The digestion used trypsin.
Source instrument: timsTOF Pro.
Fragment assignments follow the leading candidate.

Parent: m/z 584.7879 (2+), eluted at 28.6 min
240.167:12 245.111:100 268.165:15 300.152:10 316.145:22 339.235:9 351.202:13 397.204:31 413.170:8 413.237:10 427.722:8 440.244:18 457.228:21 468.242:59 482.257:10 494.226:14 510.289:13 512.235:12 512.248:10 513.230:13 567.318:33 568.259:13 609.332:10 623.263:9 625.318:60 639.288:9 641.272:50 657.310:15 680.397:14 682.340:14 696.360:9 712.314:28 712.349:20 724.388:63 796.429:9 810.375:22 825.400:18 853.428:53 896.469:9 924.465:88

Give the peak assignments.
245.11 y2 +PE
712.35 y7
457.23 b4
625.32 b6 +PA
724.39 b7 +V
853.43 b8 +E
924.47 b9 +A
896.47 a9
268.17 internal-PAV
300.15 internal-AVE
397.20 internal-PAVE
468.24 internal-PAVEA

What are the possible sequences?
1. VLEDPAVEAPE | 0.99

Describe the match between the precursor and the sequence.
From the calculated m/z, 584.7902, an error of -4.0 ppm follows.

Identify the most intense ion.
The signal at m/z 245.111 corresponds to y2, namely the last 2 residues (PE), charge 1+.